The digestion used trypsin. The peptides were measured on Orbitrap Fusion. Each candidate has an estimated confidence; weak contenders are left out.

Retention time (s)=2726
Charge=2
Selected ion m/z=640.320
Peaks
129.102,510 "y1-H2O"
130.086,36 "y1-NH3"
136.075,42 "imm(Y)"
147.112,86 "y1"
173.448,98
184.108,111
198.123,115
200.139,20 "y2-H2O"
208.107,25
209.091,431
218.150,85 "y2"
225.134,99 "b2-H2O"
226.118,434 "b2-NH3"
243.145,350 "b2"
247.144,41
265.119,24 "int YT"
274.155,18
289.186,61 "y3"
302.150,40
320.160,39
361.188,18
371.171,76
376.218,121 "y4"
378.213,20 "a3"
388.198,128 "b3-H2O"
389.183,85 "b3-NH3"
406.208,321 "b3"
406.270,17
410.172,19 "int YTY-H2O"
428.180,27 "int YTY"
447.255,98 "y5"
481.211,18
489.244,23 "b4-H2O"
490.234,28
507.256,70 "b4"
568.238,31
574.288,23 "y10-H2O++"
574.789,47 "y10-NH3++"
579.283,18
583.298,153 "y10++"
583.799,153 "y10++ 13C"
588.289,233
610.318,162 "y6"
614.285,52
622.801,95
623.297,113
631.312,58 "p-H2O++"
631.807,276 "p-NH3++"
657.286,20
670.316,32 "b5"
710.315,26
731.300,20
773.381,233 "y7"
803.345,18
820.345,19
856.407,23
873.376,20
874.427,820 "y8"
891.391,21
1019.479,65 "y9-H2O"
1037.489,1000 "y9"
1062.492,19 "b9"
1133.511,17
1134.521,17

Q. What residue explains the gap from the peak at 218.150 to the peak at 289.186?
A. Measured gap 71.036 versus residue mass 71.037: a match to alanine (A).

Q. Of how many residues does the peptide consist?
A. 11 amino acid residues.

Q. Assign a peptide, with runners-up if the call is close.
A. NKYTYYASAAK
Match confidence: almost certain

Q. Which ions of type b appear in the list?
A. b2, b3, b4, b5 and b9.

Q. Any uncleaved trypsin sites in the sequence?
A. Missed after K2; count 1.

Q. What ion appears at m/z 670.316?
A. Ion b5 is the peak at m/z 670.316: the first 5 residues (NKYTY), charge 1+.